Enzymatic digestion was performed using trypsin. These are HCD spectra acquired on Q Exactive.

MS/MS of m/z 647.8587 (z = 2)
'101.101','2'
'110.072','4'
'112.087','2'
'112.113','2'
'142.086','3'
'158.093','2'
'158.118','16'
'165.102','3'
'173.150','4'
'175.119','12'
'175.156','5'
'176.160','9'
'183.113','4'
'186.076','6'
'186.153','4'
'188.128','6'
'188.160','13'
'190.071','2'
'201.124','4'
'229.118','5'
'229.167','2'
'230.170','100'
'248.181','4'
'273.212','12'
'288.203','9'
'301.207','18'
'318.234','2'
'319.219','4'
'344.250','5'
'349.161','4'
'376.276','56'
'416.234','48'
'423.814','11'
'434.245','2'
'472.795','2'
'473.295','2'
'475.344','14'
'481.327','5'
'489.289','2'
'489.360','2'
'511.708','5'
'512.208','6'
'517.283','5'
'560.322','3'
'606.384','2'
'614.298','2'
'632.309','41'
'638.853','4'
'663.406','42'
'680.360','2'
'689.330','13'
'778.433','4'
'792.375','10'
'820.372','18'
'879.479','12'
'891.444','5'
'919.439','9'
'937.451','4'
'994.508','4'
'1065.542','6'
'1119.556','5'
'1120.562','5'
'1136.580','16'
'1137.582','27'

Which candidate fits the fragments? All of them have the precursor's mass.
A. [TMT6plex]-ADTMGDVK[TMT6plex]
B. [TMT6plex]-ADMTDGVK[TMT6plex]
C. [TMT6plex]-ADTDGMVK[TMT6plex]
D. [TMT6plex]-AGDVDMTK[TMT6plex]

C, that is, [TMT6plex]-ADTDGMVK[TMT6plex]. How many b and y ions match? 10 for A, 8 for B, 14 for C and 4 for D.

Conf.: 0.99
Peak identities: 230.170 [tag ion], 273.212 [a1], 301.207 [b1], 376.276 [y1], 416.234 [b2], 475.344 [y2], 489.289 [a3], 517.283 [b3], 606.384 [y3], 614.298 [b4-H2O], 632.309 [b4], 638.853 [precursor-H2O++], 663.406 [y4], 689.330 [b5], 778.433 [y5], 792.375 [a6], 820.372 [b6], 879.479 [y6], 891.444 [a7], 919.439 [b7], 994.508 [y7]